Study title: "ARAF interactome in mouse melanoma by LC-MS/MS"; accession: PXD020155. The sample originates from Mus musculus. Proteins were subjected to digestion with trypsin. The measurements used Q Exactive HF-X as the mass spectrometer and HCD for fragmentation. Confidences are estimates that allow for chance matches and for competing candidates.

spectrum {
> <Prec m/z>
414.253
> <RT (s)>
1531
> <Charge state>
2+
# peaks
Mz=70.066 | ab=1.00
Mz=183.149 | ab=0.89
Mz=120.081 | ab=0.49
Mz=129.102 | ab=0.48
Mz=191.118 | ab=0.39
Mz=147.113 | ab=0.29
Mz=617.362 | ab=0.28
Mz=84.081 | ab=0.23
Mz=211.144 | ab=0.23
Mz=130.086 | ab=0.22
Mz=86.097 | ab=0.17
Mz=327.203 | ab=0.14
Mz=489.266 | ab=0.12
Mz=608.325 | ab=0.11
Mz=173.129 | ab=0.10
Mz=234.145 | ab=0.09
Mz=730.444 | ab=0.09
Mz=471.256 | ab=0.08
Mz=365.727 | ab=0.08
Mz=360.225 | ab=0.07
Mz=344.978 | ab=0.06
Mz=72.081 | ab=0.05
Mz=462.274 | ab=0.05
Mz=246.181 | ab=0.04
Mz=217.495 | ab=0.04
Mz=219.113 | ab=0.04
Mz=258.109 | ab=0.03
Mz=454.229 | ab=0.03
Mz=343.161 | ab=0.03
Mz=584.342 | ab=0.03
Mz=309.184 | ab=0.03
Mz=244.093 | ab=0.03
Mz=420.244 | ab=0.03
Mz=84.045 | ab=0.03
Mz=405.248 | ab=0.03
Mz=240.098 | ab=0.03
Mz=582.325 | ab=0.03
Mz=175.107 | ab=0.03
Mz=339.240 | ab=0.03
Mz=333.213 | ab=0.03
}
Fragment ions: 70.066 imm P, 72.081 imm V, 84.045 imm E-H2O, 84.081 imm K-NH3, 86.097 imm L/I, 129.102 y1-H2O+, 130.086 y1-NH3+, 147.113 y1+, 183.149 a2+, 211.144 b2+, 244.093 internal EN, 246.181 y2+, 309.184 y5++, 339.240 b3+, 343.161 internal ENV, 360.225 y3+, 365.727 y6++, 405.248 parent-H2O++, 471.256 y4-H2O+, 489.266 y4+, 582.325 b5+, 617.362 y5+, 730.444 y6+
Putative peptide: PLKENVK (confident, 99%)
PTMs: none
Formula: C37H66N10O11
Share of listed intensity explained: 72%
Bond coverage: 6 of 6
Protein's organism: Mus musculus
Precursor neutral mass: 826.491 Da